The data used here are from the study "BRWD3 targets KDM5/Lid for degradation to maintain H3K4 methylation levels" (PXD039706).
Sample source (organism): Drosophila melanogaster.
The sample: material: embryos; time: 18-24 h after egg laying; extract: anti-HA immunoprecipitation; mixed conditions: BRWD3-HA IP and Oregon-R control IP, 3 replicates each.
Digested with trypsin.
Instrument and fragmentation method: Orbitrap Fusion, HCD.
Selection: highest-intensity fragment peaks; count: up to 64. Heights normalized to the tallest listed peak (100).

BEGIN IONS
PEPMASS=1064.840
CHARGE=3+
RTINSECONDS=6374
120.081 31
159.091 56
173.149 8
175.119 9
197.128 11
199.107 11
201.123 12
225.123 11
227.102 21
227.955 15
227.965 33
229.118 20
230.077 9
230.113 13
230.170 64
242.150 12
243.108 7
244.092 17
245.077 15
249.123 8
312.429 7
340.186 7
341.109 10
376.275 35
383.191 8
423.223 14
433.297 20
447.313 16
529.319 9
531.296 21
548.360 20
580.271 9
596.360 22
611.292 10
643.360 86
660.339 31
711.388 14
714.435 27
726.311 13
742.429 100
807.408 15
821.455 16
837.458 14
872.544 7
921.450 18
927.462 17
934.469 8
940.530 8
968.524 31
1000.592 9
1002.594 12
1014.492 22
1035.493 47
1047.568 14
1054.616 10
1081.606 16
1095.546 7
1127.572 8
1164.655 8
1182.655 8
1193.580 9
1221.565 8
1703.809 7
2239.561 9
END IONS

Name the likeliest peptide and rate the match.
(tmt)-SVDEFNNWMDEVELQLSSEDYGK(tmt) (99%)

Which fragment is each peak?
y1 376.275 | y2 433.297 | y3 596.360 | y4 711.388 | y6 927.462 | y7 1014.492 | y8 1127.572 | b3 531.296 | b4 660.339 | b5 807.408 | b6 921.450 | b7 1035.493 | b8 1221.565 | a8 1193.580 | imm(F) 120.081 | imm(W) 159.091 | whole tag 230.170